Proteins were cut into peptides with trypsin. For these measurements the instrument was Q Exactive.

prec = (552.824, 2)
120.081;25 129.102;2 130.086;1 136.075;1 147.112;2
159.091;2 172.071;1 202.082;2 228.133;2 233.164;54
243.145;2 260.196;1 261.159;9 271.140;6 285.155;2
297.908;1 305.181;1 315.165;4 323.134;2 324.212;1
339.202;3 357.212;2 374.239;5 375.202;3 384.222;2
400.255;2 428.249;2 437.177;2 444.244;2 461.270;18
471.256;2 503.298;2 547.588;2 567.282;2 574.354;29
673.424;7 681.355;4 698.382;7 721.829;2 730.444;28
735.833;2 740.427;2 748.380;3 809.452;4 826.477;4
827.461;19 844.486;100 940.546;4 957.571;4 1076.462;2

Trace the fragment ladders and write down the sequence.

Precursor: m/z 552.824; charge: 2+; neutral mass: 1103.633 Da.

From a start of water plus a proton (19.018), the y ions read from the C-terminal end:
y1 147.112: +128.094 = K
y2 260.196: +113.084 = L/I
y3 374.239: +114.043 = N
y4 461.270: +87.031 = S
y5 574.354: +113.084 = L/I
y6 673.424: +99.070 = V
y7 730.444: +57.020 = G
y8 844.486: +114.042 = N
y9 957.571: +113.085 = L/I
MH+ - last y ion: 147.07 = F

From a start of one proton (1.007), the b ions read from the N-terminal end:
b2 261.159: +260.152 = possibly F + L/I
b3 375.202: +114.043 = N

Answer: the peptide is FINGVLSNIK, with calculated mass 1103.634 Da. The ladders do not distinguish L from I.

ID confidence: confident, 99%
Annotated peaks:
| m/z | ion |
|---|---|
| 120.081 | immonium F |
| 129.102 | y1-H2O |
| 130.086 | y1-NH3 |
| 147.112 | y1 |
| 172.071 | int(NG) |
| 202.082 | int(SN) |
| 228.133 | int(IN) |
| 233.164 | a2 |
| 243.145 | b2-H2O |
| 260.196 | y2 |
| 261.159 | b2 |
| 271.140 | int(NGV) |
| 285.155 | int(ING) |
| 315.165 | int(LSN) |
| 357.212 | y3-NH3 |
| 374.239 | y3 |
| 375.202 | b3 |
| 384.222 | int(INGV) |
| 428.249 | int(LSNI) |
| 444.244 | y4-NH3 |
| 461.270 | y4 |
| 574.354 | y5 |
| 673.424 | y6 |
| 730.444 | y7 |
| 826.477 | y8-H2O |
| 827.461 | y8-NH3 |
| 844.486 | y8 |
| 940.546 | y9-NH3 |
| 957.571 | y9 |